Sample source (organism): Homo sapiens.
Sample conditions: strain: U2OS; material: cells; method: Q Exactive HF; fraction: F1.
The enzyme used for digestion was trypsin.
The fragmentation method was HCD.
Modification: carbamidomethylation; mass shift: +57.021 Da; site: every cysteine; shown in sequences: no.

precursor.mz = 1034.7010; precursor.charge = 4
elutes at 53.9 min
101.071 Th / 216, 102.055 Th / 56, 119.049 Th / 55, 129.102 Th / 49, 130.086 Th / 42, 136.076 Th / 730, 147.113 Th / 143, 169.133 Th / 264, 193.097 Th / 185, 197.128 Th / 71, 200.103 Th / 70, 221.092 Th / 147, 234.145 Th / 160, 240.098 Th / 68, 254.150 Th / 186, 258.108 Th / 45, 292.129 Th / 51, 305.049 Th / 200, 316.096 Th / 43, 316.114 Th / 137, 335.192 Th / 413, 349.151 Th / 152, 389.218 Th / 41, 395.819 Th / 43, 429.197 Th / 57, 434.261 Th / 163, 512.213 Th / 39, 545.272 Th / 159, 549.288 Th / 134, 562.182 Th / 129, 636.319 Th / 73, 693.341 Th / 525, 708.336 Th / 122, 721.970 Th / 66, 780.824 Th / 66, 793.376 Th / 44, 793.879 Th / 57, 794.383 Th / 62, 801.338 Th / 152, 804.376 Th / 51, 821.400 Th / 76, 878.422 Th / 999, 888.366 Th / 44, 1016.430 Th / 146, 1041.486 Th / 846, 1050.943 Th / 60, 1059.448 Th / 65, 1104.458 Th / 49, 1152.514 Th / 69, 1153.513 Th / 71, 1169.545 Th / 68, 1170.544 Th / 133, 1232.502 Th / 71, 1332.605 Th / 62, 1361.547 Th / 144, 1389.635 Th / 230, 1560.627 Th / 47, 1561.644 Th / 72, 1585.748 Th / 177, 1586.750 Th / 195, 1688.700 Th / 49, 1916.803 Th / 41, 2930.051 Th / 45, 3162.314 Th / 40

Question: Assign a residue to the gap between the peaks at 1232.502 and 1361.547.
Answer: Gap of 129.045 observed, consistent with residue mass 129.043 for glutamate (E).

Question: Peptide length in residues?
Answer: It contains 39 residues.

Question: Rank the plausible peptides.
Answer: TSDSSSHVSQSEEQAQIDAEMDSTPVGYQYGQGSDVTSK [confident]

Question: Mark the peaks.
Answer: imm. Q at 101.071, imm. E at 102.055, y1-H2O at 129.102, y1-NH3 at 130.086, imm. Y at 136.076, y1 at 147.113, PV-CO internal at 169.133, GY-CO internal at 193.097, PV internal at 197.128, QA internal at 200.103, GY internal at 221.092, y2 at 234.145, EQ-H2O internal at 240.098, PVG internal at 254.150, EQ internal at 258.108, YQ internal at 292.129, DAE internal at 316.114, y3 at 335.192, GYQ internal at 349.151, IDAE internal at 429.197, y4 at 434.261, GYQY internal at 512.213, PVGYQ internal at 545.272, y5 at 549.288, y6 at 636.319, y7 at 693.341, PVGYQY internal at 708.336, b15^2 at 780.824, y15^2 at 793.376, y15^2 iso1 at 793.879, y15^2 iso2 at 794.383, b8 at 801.338, y8-NH3 at 804.376, y8 at 821.400, y9 at 878.422, b9 at 888.366, b10 at 1016.430, y10 at 1041.486, y11-NH3 at 1152.514, y11-NH3 iso1 at 1153.513, y11 at 1169.545, b12 at 1232.502, y12 at 1332.605, b13 at 1361.547, y13 at 1389.635, b15 at 1560.627, b15 iso1 at 1561.644, y15 at 1585.748, y15 iso1 at 1586.750, b16 at 1688.700, b18 at 1916.803

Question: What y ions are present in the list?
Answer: y1, y2, y3, y4, y5, y6, y7, y8, y9, y10, y11, y12, y13 and y15.

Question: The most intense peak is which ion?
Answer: What appears at m/z 878.422 is y9, namely the last 9 residues (GQGSDVTSK), charge 1+.

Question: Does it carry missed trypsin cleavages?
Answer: Count: 0.